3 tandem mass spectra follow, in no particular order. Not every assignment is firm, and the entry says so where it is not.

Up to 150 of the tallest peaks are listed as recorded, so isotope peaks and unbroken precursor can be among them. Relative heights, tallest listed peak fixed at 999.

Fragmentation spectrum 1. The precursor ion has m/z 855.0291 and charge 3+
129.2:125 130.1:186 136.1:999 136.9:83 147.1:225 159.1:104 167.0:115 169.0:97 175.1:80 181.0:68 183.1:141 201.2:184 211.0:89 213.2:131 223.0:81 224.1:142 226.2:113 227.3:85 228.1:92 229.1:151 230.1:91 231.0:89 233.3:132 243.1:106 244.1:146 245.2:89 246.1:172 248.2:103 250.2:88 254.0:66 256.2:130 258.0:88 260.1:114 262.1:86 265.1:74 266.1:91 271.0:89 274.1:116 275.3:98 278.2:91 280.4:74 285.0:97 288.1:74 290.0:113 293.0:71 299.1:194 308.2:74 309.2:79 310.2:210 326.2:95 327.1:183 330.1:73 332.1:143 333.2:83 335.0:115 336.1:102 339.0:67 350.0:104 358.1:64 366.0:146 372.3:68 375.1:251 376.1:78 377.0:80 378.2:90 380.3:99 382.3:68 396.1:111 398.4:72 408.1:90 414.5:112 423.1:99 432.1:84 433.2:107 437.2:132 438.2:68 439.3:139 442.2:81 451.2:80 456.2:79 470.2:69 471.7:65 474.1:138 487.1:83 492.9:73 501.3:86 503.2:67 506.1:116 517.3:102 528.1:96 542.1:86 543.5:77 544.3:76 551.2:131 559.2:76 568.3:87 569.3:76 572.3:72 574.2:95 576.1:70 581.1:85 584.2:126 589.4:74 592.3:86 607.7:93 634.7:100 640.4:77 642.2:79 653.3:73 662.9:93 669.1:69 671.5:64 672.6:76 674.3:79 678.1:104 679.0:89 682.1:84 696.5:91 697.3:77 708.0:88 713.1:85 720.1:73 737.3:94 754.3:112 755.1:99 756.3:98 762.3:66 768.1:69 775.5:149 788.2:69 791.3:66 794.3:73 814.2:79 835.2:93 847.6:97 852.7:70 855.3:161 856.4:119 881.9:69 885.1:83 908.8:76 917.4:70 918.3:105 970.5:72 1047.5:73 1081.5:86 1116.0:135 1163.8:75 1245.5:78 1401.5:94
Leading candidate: no peptide assigned

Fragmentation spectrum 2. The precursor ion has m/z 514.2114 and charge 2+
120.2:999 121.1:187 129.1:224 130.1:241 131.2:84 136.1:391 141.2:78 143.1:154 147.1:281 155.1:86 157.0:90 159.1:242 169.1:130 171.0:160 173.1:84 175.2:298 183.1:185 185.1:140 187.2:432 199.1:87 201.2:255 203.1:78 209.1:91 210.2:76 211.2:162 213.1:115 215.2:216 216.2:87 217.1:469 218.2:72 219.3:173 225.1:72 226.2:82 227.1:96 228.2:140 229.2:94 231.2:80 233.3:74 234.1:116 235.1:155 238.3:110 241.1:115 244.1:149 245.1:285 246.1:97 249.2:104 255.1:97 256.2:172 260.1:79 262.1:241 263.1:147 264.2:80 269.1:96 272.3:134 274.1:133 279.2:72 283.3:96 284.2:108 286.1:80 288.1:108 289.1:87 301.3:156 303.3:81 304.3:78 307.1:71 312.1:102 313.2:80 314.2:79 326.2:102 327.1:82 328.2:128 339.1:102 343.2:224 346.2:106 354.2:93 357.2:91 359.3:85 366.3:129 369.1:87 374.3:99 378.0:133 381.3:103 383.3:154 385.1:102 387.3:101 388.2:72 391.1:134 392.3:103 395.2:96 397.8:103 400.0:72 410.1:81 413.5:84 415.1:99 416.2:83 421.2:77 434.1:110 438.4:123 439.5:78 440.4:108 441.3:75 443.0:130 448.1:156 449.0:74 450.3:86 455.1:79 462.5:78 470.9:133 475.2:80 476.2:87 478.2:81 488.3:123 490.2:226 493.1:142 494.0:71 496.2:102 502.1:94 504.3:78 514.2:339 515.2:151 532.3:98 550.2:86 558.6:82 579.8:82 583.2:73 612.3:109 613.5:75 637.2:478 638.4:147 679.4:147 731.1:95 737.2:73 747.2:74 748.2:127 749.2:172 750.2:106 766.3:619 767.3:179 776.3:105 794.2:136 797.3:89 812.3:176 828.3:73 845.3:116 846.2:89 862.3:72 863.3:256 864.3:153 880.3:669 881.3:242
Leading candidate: no reliable match

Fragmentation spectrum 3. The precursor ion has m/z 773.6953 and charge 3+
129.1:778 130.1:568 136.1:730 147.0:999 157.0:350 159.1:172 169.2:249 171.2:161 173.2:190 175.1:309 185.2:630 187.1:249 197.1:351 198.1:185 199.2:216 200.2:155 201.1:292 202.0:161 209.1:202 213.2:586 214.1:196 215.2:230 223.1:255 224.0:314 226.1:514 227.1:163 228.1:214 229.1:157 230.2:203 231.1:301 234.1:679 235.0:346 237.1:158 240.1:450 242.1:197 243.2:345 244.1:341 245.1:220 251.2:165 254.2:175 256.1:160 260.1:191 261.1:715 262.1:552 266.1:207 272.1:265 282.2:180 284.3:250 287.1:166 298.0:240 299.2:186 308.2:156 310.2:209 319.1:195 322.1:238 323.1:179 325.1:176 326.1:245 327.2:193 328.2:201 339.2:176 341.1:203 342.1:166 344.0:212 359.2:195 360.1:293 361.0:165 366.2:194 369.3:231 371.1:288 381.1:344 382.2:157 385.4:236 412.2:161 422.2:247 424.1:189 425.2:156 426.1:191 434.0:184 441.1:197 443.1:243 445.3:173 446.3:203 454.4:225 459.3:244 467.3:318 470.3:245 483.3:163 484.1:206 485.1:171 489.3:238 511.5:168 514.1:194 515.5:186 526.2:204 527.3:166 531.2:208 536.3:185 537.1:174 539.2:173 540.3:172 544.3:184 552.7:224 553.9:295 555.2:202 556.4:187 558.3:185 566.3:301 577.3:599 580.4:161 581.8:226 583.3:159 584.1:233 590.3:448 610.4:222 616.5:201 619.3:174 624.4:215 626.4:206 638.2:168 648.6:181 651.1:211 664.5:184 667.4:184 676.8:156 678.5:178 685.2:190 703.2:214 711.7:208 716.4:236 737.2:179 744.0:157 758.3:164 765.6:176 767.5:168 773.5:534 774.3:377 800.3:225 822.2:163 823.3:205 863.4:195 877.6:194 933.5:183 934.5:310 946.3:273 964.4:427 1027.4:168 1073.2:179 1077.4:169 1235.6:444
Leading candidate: no confident match

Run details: Sample organism: Mus musculus. The mass spectrometer used for acquisition was Orbitrap Fusion Lumos. Fragments were measured at unit resolution, so match them within 0.5 m/z.